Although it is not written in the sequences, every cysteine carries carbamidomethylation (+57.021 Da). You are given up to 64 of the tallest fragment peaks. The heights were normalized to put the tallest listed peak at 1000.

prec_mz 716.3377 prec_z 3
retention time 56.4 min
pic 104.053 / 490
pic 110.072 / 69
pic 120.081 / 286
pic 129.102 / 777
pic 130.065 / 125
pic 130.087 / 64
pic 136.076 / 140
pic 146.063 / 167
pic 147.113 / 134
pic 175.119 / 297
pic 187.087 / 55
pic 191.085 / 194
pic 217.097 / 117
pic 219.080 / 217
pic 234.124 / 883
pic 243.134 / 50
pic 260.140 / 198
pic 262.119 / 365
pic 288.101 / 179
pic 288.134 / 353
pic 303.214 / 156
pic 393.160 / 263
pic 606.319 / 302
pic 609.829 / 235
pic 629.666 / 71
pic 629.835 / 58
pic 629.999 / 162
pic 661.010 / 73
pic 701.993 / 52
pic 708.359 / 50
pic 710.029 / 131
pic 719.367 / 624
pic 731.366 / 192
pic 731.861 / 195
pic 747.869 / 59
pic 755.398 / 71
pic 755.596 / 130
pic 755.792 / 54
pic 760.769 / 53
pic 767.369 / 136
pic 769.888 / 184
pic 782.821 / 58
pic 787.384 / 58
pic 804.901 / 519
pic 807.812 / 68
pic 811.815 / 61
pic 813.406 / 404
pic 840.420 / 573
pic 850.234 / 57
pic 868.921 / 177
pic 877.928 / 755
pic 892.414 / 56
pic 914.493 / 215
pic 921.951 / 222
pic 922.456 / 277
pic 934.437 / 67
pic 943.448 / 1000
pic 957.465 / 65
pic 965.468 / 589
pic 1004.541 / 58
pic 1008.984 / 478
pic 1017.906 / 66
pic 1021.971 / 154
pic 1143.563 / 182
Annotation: y1 at 175.119; y2 at 303.214; y9^2 at 606.319; y11^2 at 719.367; y12^2 at 769.888; y13^2 at 813.406; y14^2 at 877.928; y15^2 at 943.448; b2 at 262.119; b3 at 393.160; y14-H2O^2 at 868.921; y15-H2O^2 at 934.437; a2 at 234.124; imm(M) at 104.053; imm(F) at 120.081
Putative peptide: NFMESTPEPRPNEWEKR (99%)
Chemical formula: C93H139N27O30S
Mass error: +0.5 ppm
From protein: Band 4.1-like protein 2 (EPB41L2, O43491)
Protein positions: 654-670
Protein's organism: Homo sapiens

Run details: The biological source of the sample is Homo sapiens. The protease used was trypsin. Note that fragmentation was by HCD.